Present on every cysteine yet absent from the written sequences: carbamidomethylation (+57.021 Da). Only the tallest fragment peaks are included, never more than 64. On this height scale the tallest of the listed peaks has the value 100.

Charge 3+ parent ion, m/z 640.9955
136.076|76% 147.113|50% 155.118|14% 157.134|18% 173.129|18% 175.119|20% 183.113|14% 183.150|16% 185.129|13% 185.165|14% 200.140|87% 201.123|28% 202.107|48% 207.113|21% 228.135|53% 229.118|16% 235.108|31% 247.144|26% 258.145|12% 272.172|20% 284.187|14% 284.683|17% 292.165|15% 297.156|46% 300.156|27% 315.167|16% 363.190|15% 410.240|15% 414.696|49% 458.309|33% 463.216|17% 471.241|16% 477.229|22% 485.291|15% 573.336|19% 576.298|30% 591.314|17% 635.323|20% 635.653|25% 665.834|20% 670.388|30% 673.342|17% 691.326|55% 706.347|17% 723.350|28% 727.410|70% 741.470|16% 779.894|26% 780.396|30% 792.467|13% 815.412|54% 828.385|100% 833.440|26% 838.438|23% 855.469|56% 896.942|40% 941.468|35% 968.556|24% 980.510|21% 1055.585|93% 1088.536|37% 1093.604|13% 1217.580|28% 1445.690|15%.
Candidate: KYALDLEFLHDVNSEK (confident, 99%)
Theoretical neutral mass: 1919.9629 Da; Explained intensity: 55%; Bonds covered: 13 of 15; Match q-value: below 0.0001; Protein match: CS domain-containing protein (Esi_0301_0005, D8LKN6); Taxon: Ectocarpus siliculosus; Measured neutral mass: 1919.965 Da; Order taken from the database: A3-L4, S14-E15
Matched peaks:
136.076|76%[imm(Y)] 147.113|50%[y1] 155.118|14%[unassigned] 157.134|18%[int. AL-CO] 173.129|18%[unassigned] 175.119|20%[unassigned] 183.113|14%[unassigned] 183.150|16%[unassigned] 185.129|13%[int. AL] 185.165|14%[unassigned] 200.140|87%[unassigned] 201.123|28%[int. LD-CO] 202.107|48%[unassigned] 207.113|21%[int. YA-CO] 228.135|53%[unassigned] 229.118|16%[int. LD] 235.108|31%[int. YA] 247.144|26%[unassigned] 258.145|12%[y2-H2O] 272.172|20%[unassigned] 284.187|14%[unassigned] 284.683|17%[unassigned] 292.165|15%[b2] 297.156|46%[unassigned] 300.156|27%[int. ALD] 315.167|16%[unassigned] 363.190|15%[y3] 410.240|15%[unassigned] 414.696|49%[y7++] 458.309|33%[unassigned] 463.216|17%[int. YALD] 471.241|16%[y8++] 477.229|22%[y4] 485.291|15%[unassigned] 573.336|19%[unassigned] 576.298|30%[y5] 591.314|17%[b5] 635.323|20%[prec-NH3+++] 635.653|25%[prec-NH3+++ 13C] 665.834|20%[y11++] 670.388|30%[unassigned] 673.342|17%[b11++] 691.326|55%[y6] 706.347|17%[unassigned] 723.350|28%[y12++] 727.410|70%[unassigned] 741.470|16%[unassigned] 779.894|26%[b13++] 780.396|30%[b13++ 13C] 792.467|13%[unassigned] 815.412|54%[y14++] 828.385|100%[y7] 833.440|26%[b7] 838.438|23%[unassigned] 855.469|56%[unassigned] 896.942|40%[y15++] 941.468|35%[y8] 968.556|24%[unassigned] 980.510|21%[b8] 1055.585|93%[unassigned] 1088.536|37%[y9] 1093.604|13%[unassigned] 1217.580|28%[y10] 1445.690|15%[y12].

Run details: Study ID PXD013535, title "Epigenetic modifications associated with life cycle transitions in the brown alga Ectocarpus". The sample analysed here came from Ectocarpus siliculosus. Sample conditions: strain: Ec32; material: histones from isolated nuclei; extract: acid-extracted histones, SDS-PAGE gel band, protease digest. The enzyme used for digestion was trypsin. Precursors were fragmented using HCD; instrument: Q Exactive HF-X.